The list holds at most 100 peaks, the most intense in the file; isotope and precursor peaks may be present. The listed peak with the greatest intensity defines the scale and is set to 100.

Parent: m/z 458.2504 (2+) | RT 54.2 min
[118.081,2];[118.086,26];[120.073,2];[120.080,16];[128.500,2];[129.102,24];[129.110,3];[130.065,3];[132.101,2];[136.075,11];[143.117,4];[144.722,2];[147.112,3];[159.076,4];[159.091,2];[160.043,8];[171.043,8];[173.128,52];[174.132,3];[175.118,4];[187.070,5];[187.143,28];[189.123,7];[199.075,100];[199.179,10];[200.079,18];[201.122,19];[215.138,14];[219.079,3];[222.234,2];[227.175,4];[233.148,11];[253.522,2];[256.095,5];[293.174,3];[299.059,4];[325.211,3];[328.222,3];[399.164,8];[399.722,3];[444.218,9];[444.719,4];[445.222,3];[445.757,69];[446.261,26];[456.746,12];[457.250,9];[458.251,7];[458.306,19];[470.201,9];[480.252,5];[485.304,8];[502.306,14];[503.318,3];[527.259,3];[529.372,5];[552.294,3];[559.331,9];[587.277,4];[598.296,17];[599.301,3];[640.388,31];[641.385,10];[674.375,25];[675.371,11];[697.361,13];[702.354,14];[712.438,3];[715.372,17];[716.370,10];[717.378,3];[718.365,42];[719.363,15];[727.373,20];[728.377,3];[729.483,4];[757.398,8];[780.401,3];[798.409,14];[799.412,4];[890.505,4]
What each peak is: 118.086 -> y1, 159.091 -> imm. W, 173.128 -> a2, 174.132 -> a2 iso1, 189.123 -> y2, 201.122 -> b2, 399.164 -> internal-PWD, 458.251 -> precursor++, 470.201 -> internal-PWDA, 527.259 -> internal-KPWD, 587.277 -> y5, 697.361 -> y6-H2O, 715.372 -> y6, 716.370 -> y6 iso1, 717.378 -> y6 iso2, 727.373 -> b6, 728.377 -> b6 iso1, 780.401 -> b7-H2O, 798.409 -> b7, 799.412 -> b7 iso1
Proposed peptides: {"SLKPWDAV": "90%"}
Modifications: none
Chemical formula: C43H66N10O12
Theoretical neutral mass: 914.4862 Da
Intensity explained: 25%
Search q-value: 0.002
Protein match: Sodium-dependent phosphate transport protein 2B (SLC34A2, O95436)
Location: 599-606
Protein's organism: Homo sapiens
Precursor neutral mass: 914.486 Da

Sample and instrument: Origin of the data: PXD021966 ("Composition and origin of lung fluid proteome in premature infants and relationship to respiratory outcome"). The sample was obtained from Homo sapiens. Global proteomics of tracheal aspirate and plasma from intubated extremely premature infants with lung injury, to find the composition and origin of lung fluid proteins and candidate biomarkers of later respiratory outcome. This deposit contains tracheal aspirate and plasma runs from different infants. Conditions of this sample: material: tracheal aspirate; clinical group: intubated premature infant with lung injury. Protein cleavage by trypsin. The instrument was Q Exactive, and the fragmentation method was HCD.